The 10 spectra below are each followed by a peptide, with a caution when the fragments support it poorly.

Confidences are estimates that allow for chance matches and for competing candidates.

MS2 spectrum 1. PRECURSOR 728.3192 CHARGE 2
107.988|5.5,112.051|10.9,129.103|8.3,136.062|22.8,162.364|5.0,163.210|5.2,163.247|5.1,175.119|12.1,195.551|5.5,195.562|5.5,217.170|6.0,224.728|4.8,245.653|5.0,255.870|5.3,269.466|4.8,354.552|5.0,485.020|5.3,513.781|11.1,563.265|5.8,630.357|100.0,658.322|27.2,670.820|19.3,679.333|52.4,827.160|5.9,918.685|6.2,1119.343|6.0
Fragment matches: none
Proposed peptide: none found

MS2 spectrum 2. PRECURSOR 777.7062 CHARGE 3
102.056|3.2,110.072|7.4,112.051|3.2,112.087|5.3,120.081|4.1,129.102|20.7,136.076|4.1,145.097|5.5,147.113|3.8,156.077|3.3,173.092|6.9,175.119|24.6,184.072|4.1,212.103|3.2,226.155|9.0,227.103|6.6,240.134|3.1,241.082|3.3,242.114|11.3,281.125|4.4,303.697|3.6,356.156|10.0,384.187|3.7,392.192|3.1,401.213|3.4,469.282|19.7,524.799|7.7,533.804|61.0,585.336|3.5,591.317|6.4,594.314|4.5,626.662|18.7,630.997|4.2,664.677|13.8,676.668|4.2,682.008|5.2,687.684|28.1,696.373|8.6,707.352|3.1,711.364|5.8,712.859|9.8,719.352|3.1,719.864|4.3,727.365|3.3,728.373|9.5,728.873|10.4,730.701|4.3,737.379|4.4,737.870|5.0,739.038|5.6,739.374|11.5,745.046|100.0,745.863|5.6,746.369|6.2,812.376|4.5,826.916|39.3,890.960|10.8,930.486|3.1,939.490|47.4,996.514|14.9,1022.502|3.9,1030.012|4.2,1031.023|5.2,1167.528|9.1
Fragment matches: none
Proposed peptide: not identified

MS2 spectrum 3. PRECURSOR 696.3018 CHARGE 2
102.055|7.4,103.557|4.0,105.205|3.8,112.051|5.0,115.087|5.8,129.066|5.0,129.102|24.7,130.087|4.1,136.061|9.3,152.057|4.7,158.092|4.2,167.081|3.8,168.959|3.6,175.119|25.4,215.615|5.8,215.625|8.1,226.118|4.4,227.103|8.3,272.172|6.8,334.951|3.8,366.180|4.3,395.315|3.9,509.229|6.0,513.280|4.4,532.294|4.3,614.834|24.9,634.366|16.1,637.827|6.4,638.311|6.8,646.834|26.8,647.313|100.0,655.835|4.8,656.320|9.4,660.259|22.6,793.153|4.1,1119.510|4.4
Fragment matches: none
Proposed peptide: no reliable match

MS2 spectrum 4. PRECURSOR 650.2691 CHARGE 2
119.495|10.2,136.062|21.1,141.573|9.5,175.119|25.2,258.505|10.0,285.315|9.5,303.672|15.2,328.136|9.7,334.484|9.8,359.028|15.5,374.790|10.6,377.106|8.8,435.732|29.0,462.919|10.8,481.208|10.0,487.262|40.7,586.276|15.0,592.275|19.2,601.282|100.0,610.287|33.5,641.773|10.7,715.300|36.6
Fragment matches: none
Proposed peptide: no confident match

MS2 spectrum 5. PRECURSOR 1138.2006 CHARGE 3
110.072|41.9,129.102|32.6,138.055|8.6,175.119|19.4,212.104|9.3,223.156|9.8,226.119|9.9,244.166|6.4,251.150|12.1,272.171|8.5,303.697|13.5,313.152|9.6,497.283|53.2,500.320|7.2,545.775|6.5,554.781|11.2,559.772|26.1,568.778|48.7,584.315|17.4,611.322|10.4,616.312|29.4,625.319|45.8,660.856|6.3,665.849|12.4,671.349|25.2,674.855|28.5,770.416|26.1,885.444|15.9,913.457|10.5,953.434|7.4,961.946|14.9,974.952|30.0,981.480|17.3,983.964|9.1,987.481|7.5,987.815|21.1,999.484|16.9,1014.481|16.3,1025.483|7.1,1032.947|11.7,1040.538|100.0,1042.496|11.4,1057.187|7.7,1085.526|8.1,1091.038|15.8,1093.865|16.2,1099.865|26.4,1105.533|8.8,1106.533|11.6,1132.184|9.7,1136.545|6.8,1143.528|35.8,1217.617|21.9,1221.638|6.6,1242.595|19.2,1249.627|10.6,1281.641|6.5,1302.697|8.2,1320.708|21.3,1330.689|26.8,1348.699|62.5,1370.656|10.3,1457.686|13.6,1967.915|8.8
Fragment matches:
110.07  imm H
175.12  y1
212.10  b4-NH3++
223.16  internal HL-CO
226.12  internal PQ
251.15  internal HL
313.15  internal PNT
497.28  y4
559.77  b10-H2O++
568.78  b10++
584.32  y5
616.31  b11-H2O++
625.32  b11++
665.85  b12-H2O++
671.35  y6
674.86  b12++
770.42  y7
885.44  y8
981.48  b9-H2O
983.96  y18-H3PO4++
999.48  b9
1014.48  y9
1032.95  y18++
1105.53  precursor-H3PO4+++
1132.18  precursor-H2O+++
1136.55  b10
1143.53  y10
1221.64  a11
1242.60  y11
1249.63  b11
1320.71  a12
1330.69  b12-H2O
1348.70  b12
1370.66  y12
1457.69  y13
Proposed peptide: EPGRPTPTYHLVPNTS[Phospho]QSQVEEDVSSPPQR (prob. 50%); EPGRPTPTYHLVPNT[Phospho]SQSQVEEDVSSPPQR (prob. 45%); EPGRPTPTYHLVPNTSQS[Phospho]QVEEDVSSPPQR (prob. 5%)
Protein match: Y+L amino acid transporter 2 (SLC7A6, Q92536)

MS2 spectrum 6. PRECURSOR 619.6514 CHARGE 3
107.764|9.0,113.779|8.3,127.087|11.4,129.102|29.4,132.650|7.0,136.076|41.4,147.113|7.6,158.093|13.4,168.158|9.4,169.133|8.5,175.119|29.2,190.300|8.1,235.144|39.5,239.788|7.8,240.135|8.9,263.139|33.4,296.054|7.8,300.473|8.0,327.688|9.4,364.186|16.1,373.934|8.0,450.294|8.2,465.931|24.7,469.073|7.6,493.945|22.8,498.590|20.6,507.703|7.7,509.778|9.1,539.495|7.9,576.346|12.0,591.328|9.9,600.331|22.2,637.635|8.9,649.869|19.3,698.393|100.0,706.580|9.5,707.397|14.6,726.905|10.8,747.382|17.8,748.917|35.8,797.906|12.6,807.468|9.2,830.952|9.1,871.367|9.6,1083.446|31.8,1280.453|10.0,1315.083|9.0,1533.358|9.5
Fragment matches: none
Proposed peptide: unidentified

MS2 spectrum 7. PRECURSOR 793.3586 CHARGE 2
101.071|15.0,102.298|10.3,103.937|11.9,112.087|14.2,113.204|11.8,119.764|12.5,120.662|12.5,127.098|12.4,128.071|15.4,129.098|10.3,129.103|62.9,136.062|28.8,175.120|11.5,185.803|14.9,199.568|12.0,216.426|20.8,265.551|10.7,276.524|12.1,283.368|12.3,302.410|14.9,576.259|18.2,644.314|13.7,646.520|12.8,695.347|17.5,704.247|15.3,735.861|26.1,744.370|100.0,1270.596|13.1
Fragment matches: none
Proposed peptide: not identified

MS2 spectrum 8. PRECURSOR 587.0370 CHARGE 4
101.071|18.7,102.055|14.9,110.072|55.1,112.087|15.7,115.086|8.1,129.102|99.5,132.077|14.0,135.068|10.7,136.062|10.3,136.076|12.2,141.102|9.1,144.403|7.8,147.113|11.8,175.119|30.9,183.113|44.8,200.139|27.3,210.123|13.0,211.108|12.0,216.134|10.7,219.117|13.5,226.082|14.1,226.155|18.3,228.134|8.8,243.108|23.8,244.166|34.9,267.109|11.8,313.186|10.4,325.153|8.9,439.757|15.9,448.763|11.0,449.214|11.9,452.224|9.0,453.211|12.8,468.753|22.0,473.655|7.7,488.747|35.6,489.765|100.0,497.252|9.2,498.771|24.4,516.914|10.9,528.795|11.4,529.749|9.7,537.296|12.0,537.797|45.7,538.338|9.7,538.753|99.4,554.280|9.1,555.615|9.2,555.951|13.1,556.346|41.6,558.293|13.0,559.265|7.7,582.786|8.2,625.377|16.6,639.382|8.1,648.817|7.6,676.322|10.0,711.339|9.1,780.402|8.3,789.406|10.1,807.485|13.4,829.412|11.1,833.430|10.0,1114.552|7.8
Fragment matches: none
Proposed peptide: no reliable match

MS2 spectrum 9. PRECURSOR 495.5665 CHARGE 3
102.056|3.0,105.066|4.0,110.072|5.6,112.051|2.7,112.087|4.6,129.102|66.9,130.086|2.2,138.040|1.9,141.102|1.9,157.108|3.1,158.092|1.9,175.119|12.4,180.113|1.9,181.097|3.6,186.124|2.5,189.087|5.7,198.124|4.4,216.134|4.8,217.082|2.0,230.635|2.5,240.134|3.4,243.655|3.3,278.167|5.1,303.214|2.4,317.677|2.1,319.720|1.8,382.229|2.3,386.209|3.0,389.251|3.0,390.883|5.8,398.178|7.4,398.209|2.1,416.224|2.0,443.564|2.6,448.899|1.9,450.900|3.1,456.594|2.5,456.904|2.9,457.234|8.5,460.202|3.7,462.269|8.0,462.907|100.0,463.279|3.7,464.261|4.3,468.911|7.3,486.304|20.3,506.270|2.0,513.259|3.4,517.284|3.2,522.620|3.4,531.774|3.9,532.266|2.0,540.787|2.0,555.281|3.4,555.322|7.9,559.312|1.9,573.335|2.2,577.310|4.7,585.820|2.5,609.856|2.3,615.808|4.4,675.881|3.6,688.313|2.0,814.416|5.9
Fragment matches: none
Proposed peptide: no reliable match

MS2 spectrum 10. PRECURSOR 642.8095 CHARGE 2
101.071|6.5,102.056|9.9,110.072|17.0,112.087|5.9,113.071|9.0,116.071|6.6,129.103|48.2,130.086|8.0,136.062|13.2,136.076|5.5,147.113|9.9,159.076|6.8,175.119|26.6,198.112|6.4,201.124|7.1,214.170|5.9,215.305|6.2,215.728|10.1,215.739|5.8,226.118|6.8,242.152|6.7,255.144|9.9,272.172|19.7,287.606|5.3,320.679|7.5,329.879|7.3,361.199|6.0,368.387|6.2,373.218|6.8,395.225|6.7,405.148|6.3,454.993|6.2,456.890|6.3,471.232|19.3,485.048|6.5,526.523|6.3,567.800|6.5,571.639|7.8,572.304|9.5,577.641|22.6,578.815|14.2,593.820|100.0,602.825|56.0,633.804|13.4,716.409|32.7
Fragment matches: none
Proposed peptide: unassigned

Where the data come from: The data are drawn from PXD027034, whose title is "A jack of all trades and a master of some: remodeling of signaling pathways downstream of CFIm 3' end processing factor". Taxon: Homo sapiens. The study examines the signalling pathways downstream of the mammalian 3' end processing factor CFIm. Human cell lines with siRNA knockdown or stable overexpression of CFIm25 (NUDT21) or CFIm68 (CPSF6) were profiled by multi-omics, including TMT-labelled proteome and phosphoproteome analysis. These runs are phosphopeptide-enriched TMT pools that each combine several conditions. Spectrometer: Q Exactive HF.